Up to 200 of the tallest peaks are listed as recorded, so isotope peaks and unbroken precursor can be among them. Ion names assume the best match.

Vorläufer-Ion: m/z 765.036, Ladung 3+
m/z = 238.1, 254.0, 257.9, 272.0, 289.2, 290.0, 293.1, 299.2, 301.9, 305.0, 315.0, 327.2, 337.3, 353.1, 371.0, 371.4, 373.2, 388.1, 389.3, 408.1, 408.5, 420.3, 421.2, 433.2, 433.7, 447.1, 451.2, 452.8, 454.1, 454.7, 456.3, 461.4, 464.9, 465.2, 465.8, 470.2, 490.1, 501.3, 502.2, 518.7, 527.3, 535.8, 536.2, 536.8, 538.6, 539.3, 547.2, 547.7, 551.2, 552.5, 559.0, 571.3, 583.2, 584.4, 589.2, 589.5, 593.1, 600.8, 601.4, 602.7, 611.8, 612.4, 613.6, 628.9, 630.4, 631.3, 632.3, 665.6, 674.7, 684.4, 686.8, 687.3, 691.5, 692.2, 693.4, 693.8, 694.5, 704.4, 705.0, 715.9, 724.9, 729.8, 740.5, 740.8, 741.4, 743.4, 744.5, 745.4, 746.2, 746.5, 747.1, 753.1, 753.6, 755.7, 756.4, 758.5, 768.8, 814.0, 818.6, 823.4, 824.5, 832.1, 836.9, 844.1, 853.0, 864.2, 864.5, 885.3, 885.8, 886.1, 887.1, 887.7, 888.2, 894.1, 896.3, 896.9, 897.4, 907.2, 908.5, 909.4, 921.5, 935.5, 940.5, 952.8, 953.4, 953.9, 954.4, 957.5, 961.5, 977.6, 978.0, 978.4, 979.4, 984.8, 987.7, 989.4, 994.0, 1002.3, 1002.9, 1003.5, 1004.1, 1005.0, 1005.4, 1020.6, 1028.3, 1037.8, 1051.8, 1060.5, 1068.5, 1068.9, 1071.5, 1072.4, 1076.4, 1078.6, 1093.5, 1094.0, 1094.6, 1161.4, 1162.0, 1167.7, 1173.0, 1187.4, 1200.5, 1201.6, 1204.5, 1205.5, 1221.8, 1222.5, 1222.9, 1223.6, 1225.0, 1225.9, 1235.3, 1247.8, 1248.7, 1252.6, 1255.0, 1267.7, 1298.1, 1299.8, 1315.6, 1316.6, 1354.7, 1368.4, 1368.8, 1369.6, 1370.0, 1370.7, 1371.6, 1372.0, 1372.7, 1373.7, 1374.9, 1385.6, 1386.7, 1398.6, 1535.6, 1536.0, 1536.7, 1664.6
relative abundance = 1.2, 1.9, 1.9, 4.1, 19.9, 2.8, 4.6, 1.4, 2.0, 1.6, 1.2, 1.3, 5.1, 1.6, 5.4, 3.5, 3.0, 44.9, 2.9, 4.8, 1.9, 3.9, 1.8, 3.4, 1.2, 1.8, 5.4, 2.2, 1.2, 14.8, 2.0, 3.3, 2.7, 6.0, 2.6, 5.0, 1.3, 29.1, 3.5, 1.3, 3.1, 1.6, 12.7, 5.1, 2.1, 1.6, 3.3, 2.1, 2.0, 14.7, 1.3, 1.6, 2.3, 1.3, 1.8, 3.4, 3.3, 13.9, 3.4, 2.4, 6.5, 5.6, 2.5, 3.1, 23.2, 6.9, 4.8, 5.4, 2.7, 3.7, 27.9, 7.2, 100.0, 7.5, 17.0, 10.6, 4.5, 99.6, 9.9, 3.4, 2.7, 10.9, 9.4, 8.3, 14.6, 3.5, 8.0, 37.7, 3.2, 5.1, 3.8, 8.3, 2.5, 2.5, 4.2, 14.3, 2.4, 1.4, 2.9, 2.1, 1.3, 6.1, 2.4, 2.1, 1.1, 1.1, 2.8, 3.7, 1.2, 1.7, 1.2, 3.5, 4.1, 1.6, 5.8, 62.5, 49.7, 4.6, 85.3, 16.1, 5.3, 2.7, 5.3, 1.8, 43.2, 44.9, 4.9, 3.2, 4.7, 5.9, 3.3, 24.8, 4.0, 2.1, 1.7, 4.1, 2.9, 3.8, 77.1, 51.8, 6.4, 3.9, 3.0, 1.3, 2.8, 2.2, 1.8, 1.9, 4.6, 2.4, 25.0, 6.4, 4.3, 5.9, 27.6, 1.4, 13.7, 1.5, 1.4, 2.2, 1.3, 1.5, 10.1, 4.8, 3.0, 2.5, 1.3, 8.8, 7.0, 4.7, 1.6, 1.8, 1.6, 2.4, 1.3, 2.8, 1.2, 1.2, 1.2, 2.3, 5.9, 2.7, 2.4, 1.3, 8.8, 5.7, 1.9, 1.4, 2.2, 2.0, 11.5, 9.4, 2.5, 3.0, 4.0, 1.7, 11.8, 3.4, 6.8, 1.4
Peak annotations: 289.2 = y2; 388.1 = y3; 389.3 = y3 iso1; 420.3 = b1; 454.7 = b5 2+; 501.3 = y4; 502.2 = y4 iso1; 536.2 = b6 2+; 600.8 = b7 2+; 611.8 = y10 2+; 630.4 = y5; 631.3 = y5 iso1; 686.8 = b9 2+; 693.4 = y11 2+; 740.5 = y6-H2O; 741.4 = y6-NH3; 745.4 = b4; 758.5 = y6; 896.9 = b12 2+; 908.5 = b5; 909.4 = b5 iso1; 921.5 = y7; 953.9 = b13 2+; 978.4 = y8; 979.4 = y8 iso1; 1002.9 = b14 2+; 1071.5 = b6; 1072.4 = b6 iso1; 1093.5 = y9; 1200.5 = b7; 1201.6 = b7 iso1; 1222.5 = y10; 1315.6 = b8; 1316.6 = b8 iso1; 1372.7 = b9; 1373.7 = b9 iso1; 1385.6 = y11; 1535.6 = b10
Peptide candidates: {"[TMTpro]-DPDLYYEDGYQELVNR": 0.99}
Modified residues: a TMTpro tag on the N-terminus; Elemental formula: C96[13C]7H150N22[15N]2O35; Theoretical neutral mass: 2292.0871 Da; Bonds covered: 12 of 15; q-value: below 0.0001; Stretches of unproven order: P2-L4, N15-R16

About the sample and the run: The material is from Streptomyces formicae. Conditions of this sample: material: whole-cell biomass; medium: SFM agar; time: 5 days growth. Proteins were cut into peptides with trypsin. Spectra were recorded on Orbitrap Eclipse using CID fragmentation. Expect fragment mass errors of up to 0.5 m/z.